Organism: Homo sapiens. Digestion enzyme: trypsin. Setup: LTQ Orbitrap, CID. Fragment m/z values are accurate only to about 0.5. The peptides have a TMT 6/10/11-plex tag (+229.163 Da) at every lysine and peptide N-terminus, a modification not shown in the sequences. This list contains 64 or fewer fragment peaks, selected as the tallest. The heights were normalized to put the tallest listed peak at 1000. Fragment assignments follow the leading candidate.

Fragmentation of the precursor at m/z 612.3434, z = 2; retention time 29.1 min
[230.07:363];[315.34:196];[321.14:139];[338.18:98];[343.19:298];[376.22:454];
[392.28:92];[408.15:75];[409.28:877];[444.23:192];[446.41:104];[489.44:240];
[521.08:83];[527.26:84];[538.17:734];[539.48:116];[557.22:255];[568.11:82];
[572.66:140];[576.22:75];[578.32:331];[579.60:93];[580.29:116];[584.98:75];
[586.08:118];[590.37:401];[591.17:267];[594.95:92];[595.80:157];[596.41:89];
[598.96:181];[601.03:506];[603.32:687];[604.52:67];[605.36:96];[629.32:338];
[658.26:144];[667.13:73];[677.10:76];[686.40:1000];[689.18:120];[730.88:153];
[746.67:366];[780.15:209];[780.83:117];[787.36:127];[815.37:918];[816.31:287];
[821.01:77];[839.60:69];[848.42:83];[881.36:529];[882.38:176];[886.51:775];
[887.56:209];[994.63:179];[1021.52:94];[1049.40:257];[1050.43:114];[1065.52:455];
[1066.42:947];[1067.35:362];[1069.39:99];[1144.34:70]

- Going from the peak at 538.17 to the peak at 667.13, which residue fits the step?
  The spacing of 128.96 matches glutamate (E), whose residue mass is 129.04.

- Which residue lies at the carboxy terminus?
  Arginine, i.e. R.

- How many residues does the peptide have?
  It has 8 residues.

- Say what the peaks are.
  338.18 -> y2, 409.28 -> y3, 538.17 -> y4, 667.13 -> y5, 780.15 -> y6, 881.36 -> y7, 343.19 -> b1, 444.23 -> b2, 557.22 -> b3, 686.40 -> b4, 815.37 -> b5, 886.51 -> b6, 1049.40 -> b7, 321.14 -> y2-NH3, 521.08 -> y4-NH3, 539.48 -> b3-H2O, 315.34 -> a1, 603.32 -> precursor-H2O++, 816.31 -> b5 iso1, 882.38 -> y7 iso1, 887.56 -> b6 iso1, 1050.43 -> b7 iso1

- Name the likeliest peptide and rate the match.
  1) LTLEEAYR	very strong, 99%

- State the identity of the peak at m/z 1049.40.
  Ion b7 is the peak at m/z 1049.40: the first 7 residues (LTLEEAY), charge 1+.